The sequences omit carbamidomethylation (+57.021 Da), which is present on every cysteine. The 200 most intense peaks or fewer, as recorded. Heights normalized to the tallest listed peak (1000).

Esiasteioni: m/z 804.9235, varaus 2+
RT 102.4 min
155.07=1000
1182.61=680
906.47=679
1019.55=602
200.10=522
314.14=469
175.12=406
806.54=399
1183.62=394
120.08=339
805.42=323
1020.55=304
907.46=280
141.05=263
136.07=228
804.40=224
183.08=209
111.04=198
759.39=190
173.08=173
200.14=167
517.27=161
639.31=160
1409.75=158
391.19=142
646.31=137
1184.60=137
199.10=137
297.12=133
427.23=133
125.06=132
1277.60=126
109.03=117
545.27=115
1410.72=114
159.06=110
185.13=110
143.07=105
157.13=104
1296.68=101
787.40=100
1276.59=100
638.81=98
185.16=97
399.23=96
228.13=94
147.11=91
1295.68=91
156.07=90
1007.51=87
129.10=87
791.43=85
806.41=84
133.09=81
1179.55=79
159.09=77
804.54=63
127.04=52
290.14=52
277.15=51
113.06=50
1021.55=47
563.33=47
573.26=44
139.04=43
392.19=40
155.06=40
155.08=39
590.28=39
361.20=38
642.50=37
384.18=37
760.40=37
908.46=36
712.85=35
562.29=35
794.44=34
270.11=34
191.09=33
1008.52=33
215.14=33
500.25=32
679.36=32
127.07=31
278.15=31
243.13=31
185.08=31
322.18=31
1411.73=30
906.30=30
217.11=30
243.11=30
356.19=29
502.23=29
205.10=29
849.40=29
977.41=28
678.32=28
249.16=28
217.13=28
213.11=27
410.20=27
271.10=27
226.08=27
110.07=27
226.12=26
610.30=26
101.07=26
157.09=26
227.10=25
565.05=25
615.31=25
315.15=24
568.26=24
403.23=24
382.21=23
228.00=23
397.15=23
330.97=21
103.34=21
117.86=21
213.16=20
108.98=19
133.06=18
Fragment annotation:
- y1 +R, 175.12
- y2 +D, 290.14
- y3 +I, 403.23
- y4 +N, 517.27
- y5 +E, 646.31
- y6 +L, 759.39
- y7 +F, 906.47
- y8 +I, 1019.55
- y9 +Y, 1182.61
- y10 +L, 1295.68
- y11 +N, 1409.75
- b2 +AQ, 200.10
- b3 +N, 314.14
- b4 +L, 427.23
- b5 +Y, 590.28
- y4-NH3, 500.25
- b2-NH3, 183.08
- b3-NH3, 297.12
- b4-NH3, 410.20
- b5-NH3, 573.26
- a4, 399.23
- a5, 562.29
- int NL-CO, 200.14
- int LE-CO, 215.14
- int NL, 228.13
- int QN, 243.11
- int LE, 243.13
- int LY-CO, 249.16
- int LY, 277.15
- int QNL, 356.19
- int NLY, 391.19
- Q immonium, 101.07
- F immonium, 120.08
- Y immonium, 136.07
- b3 13C, 315.15
- y6 13C, 760.40
- y8 13C, 1020.55
- y8 13C2, 1021.55
- y9 13C, 1183.62
- y10 13C, 1296.68
Interpretation: AQNLYIFLENIDR - 0.99
PTMs: none
Molecular formula: C73H113N19O22
Monoisotopic mass: 1607.8308 Da
Error: +1.1 ppm
Explained intensity: 50%
Cleavages seen: 11 of 12
From protein: Protein FAM186B (FAM186B, Q8IYM0)
Protein's organism: Homo sapiens
Observed mass: 1607.832 Da
Order not fixed by the main ion series: A1-Q2

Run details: Material from Homo sapiens was analysed. The digestion used trypsin. How were the ions fragmented? By HCD.